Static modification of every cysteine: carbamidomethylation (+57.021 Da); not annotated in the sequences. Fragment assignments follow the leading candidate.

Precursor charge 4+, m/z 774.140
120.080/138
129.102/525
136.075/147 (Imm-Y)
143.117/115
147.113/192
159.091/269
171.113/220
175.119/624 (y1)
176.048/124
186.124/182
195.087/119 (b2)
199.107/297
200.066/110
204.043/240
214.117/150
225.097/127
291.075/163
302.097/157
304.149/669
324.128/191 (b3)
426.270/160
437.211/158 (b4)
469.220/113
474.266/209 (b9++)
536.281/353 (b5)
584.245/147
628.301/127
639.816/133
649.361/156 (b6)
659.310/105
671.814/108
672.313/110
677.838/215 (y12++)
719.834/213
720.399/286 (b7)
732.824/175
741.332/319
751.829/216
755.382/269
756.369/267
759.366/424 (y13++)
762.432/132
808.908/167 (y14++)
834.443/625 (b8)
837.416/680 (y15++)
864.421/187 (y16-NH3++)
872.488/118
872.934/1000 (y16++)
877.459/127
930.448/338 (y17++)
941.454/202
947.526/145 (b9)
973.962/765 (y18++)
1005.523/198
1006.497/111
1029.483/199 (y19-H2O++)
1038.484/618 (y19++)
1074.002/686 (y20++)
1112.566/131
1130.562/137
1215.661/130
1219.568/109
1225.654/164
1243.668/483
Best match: GHELVLANIAESDAGVYTCHAANLAGQRR [confident]
Intensity explained: 50%
Species: Homo sapiens
Precursor neutral mass: 3092.531 Da
Order not shown by the fragments: G1-H2, T18-R28

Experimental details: The sample was taken from Homo sapiens. The sample: clinical group: histologically normal; time: fetal; material: testis; extract: basic reversed-phase peptide fractionation; method: basic reversed-phase fractionation, LTQ Orbitrap Elite; fraction: 29. The proteins underwent trypsin digestion. Fragment ions were generated by HCD.